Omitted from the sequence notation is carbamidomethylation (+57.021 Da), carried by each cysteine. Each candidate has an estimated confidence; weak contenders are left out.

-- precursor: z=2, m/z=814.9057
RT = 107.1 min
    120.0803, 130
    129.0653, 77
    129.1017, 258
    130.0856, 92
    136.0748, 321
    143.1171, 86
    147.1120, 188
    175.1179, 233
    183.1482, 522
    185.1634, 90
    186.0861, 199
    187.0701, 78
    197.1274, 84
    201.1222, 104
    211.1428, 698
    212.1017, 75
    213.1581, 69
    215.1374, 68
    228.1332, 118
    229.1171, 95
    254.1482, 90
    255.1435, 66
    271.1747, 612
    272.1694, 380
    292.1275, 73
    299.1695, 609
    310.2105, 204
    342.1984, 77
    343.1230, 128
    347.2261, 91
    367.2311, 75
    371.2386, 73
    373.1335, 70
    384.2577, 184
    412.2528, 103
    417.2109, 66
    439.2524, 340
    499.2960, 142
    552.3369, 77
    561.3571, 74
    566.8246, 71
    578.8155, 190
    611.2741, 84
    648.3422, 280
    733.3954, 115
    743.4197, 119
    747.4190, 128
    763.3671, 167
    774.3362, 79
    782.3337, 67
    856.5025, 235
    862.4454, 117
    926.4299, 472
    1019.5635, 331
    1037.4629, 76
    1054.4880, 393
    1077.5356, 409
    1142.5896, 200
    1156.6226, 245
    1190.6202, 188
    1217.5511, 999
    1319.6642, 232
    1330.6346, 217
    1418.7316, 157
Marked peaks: y1 +R 175.1179, y2 +P 272.1694, y3 +V 371.2386, y5 +NY 648.3422, y6 +D 763.3671, y7 +Y 926.4299, y8 +Q 1054.4880, y9 +Y 1217.5511, y10 +I 1330.6346, b2 +AG 129.0653, b3 +G 186.0861, b4 +L 299.1695, b5 +I 412.2528, y2-NH3 255.1435, y8-NH3 1037.4629, a4 271.1747, a5 384.2577, int(GGL) 228.1332, Imm-Y 136.0748
Suggested sequence: AGGLIYQYDNYVPR [very strong]
PTMs: none | Formula: C75H109N19O22 | Precursor error: -1.6 ppm | Explained intensity: 44% | Cleavages seen: 11 of 13 | Neutral mass: 1627.797 Da | Residues whose order the peaks leave open: A1-G2, N10-Y11
Likely also present: DASSIHYLMLPQVR/2 at m/z 815.42, with b2 187.0701, y4 499.2960, b6 611.2741, y6 743.4197, b7 774.3362, y7 856.5025, y8 1019.5635, y9 1156.6226

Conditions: The sample comes from Sparus aurata. Experimental condition: material: skin mucus; treatment: hypoxia. Digested with trypsin. The mass spectrometer used for acquisition was Q Exactive.